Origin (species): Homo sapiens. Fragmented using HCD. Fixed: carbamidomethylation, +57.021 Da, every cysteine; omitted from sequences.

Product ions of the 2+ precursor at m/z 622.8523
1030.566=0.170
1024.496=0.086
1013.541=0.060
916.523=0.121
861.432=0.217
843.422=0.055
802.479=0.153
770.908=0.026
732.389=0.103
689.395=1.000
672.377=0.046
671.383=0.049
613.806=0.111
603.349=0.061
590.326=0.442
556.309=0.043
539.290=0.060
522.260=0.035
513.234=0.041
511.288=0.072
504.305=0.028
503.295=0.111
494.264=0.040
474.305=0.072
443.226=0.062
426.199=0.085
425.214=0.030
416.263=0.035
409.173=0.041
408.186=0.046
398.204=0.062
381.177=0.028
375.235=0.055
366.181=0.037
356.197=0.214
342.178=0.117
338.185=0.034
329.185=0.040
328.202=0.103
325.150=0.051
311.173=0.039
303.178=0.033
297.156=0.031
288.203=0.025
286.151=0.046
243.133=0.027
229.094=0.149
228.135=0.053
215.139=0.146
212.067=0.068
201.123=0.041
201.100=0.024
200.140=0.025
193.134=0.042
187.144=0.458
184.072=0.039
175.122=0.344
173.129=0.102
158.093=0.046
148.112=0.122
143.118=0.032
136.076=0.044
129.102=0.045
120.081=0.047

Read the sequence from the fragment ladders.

Taking the precursor at m/z 622.8523 with its charge of 2+, we get a neutral mass of 1243.690 Da.

Stepping through the y ions from the C-terminus, beginning from water plus a proton (19.018):
y1 175.122: +156.104 = R
y2 303.178: +128.056 = Q
y3 416.263: +113.085 = L/I
y4 503.295: +87.032 = S
y5 590.326: +87.031 = S
y6 689.395: +99.069 = V
y7 802.479: +113.084 = L/I
y8 916.523: +114.044 = N
y9 1030.566: +114.043 = N
Last y -> MH+ (whole peptide): 214.13 = a gap (could be L/I + T, in either order)

The b series goes from the N-terminus, and its starting value is a proton (1.007):
b2 215.139: +214.132 = a gap (could be L/I + T, in either order)
b3 329.185: +114.046 = N
b4 443.226: +114.041 = N
b5 556.309: +113.083 = L/I

So far the sequence reads [214.132]NNLVSSLQR, with masses in place of the unread parts. Any L could be I.

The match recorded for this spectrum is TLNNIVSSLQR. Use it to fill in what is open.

TL accounts for the 214.132 gap (calc. 214.132).
Whole peptide: calculated 1243.688 Da, measured 1243.690.

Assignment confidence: 99%
Fragment ions:
  175.122 y1
  303.178 y2
  416.263 y3
  503.295 y4
  590.326 y5
  689.395 y6
  802.479 y7
  916.523 y8
  1030.566 y9
  215.139 b2
  329.185 b3
  443.226 b4
  556.309 b5
  158.093 y1-NH3
  286.151 y2-NH3
  671.383 y6-H2O
  1013.541 y9-NH3
  311.173 b3-H2O
  425.214 b4-H2O
  426.199 b4-NH3
  187.144 a2
  173.129 int. SL-CO
  200.140 int. LN-CO
  201.100 int. NN-CO
  201.123 int. SL
  228.135 int. LN
  229.094 int. NN
  342.178 int. LNN